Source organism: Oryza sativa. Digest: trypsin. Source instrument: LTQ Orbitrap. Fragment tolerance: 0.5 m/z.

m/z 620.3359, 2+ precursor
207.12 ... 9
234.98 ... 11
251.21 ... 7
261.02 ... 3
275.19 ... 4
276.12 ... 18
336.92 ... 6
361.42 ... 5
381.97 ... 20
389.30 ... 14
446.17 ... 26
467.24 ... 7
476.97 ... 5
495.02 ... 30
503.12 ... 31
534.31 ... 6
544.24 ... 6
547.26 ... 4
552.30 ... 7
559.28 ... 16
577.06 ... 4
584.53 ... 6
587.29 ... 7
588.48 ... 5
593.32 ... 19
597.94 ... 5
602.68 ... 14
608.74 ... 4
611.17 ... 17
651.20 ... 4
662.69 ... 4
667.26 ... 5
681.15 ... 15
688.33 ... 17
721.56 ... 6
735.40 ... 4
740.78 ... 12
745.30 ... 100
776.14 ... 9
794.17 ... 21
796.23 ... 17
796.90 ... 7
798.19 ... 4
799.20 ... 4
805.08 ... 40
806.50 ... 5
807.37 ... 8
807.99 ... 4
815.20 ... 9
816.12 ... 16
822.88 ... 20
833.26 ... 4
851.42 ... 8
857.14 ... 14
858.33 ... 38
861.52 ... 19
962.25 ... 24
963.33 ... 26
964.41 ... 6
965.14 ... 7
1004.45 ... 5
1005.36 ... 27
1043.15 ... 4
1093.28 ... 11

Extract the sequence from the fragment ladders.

The precursor ion at m/z 620.3359 carries charge 2+, so its neutral mass is 1238.657 Da.

y ladder, read from the C-terminal end, beginning with water plus a proton (19.018):
y 275.19: +256.17 = tentatively K/Q + K/Q
y 389.30: +114.11 = N
y 446.17: +56.87 = G
y 559.28: +113.11 = L/I
y 688.33: +129.05 = E
y 745.30: +56.97 = G
y 858.33: +113.03 = L/I
y 1005.36: +147.03 = F
Remaining mass between the last y ion and MH+: 234.30 = perhaps A + Y, or F + S, or H + P, or M(+15.99) + S (order unknown)

b ions in order from the N-terminus, measured from a proton (1.007):
b2 234.98: +233.97 = perhaps A + Y, or F + S, or H + P, or M(+15.99) + S (order unknown)
b3 381.97: +146.99 = F
b4 495.02: +113.05 = L/I
b5 552.30: +57.28 = G
b6 681.15: +128.85 = E
b7 794.17: +113.02 = L/I
b8 851.42: +57.25 = G
b 1093.28: +241.86 = perhaps E + L/I, or K/Q + N (order unknown)
Final b -> MH+ less water: 128.37 = K/Q

Given the precursor mass, the b ion at 1093.28 and the y ion at 275.19 break bonds that are 127.80 apart: perhaps K/Q, or A + G (order unknown)

That gives <233.97>FLGELGN<127.80>(K/Q); these steps do not settle the rest. Read L as L or I.

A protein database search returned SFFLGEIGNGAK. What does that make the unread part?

SF accounts for the 233.97 gap (calc. 234.100).
GA accounts for the 127.80 gap (calc. 128.059).
The whole peptide comes to 1238.630 Da, against 1238.657 measured.

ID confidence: 0.99
Fragment ions: 207.12 is a2; 234.98 is b2; 275.19 is y3; 381.97 is b3; 389.30 is y4; 446.17 is y5; 467.24 is a4; 495.02 is b4; 503.12 is y10^2; 534.31 is b5-18; 552.30 is b5; 559.28 is y6; 611.17 is prec-18^2; 681.15 is b6; 688.33 is y7; 745.30 is y8; 776.14 is b7-18; 794.17 is b7; 833.26 is b8-18; 851.42 is b8; 858.33 is y9; 1004.45 is b10-18; 1005.36 is y10; 1093.28 is b11